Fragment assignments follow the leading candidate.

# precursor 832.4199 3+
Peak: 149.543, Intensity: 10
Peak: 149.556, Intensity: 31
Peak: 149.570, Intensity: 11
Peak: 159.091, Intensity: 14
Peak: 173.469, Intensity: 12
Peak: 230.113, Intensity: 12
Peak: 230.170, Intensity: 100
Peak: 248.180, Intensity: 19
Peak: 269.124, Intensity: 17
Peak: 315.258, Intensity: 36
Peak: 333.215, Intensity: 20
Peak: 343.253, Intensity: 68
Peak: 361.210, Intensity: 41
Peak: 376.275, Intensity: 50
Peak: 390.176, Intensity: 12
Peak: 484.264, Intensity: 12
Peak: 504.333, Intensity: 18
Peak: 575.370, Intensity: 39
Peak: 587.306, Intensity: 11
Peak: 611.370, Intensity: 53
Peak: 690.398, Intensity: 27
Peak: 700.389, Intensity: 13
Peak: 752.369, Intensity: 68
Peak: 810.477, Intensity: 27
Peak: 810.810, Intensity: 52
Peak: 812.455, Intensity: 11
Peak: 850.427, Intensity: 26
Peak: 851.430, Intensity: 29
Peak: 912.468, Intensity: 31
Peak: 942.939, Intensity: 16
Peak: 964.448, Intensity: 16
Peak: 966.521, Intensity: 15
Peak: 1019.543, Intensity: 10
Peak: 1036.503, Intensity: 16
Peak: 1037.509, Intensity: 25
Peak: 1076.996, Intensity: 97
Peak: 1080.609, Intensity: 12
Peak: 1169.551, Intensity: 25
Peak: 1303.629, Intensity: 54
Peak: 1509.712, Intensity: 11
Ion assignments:
* 376.275 = y(1)+ +K[+229.1629]
* 504.333 = y(2)+ +Q
* 575.370 = y(3)+ +A
* 690.398 = y(4)+ +D
* 850.427 = y(5)+ +C[+57.0215]
* 1036.503 = y(6)+ +W
* 942.939 = y(14)++
* 1076.996 = y(17)++ +PGN
* 343.253 = b(1)+ +[+229.1629]-I
* 611.370 = b(4)+ +PGN
* 966.521 = b(8)+
* 315.258 = a(1)+
* 230.113 = internal TQ
* 269.124 = internal PGN
* 159.091 = Imm-W
* 230.170 = intact tag
Proposed sequence: [+229.1629]-IPGNPGNSITQEWC[+57.0215]DAQK[+229.1629], carrying a sodium ion in place of a proton (+21.982 Da) at an undetermined site
Posterior probability: 90%
From protein: Glucanase (CTHT_0031000, G0S477)
Location: 340-357

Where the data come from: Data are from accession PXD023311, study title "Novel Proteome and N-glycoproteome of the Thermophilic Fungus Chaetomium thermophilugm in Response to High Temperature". The sample was obtained from Thermochaetoides thermophila. Conditions of this sample: strain: CGMCC 3.17990; material: mycelium; medium: CCM medium; time: 3 days growth; temperature: 30, 50 and 55 °C mixed in one TMT set; fraction: 3. Proteins were subjected to digestion with trypsin. Measured on Q Exactive Plus (HCD).